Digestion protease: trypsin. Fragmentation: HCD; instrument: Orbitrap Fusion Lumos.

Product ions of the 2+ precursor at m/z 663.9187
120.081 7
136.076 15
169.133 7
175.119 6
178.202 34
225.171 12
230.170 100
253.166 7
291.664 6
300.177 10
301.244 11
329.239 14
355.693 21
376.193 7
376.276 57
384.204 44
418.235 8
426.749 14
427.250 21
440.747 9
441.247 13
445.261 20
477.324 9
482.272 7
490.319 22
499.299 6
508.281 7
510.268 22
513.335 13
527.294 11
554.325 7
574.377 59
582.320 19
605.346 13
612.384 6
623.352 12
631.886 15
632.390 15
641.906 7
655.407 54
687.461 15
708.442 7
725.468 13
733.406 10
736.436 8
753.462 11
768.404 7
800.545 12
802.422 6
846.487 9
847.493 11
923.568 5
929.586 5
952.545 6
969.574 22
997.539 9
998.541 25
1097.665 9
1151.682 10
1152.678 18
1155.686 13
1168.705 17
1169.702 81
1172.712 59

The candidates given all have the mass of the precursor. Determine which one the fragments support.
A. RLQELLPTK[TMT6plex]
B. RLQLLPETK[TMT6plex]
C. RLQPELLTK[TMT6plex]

A = RLQELLPTK[TMT6plex]. The number of matched b and y ions is 8 for A, 3 for B and 3 for C.

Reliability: 99%
Fragment assignments:
230.170 → intact tag
574.377 → y_3
376.276 → y_1
655.407 → parent-NH3++
510.268 → b_4-NH3
687.461 → y_4
725.468 → a_6
623.352 → b_5-NH3
800.545 → y_5
527.294 → b_4
753.462 → b_6
477.324 → y_2
736.436 → b_6-NH3
253.166 → b_2-NH3
499.299 → a_4
929.586 → y_6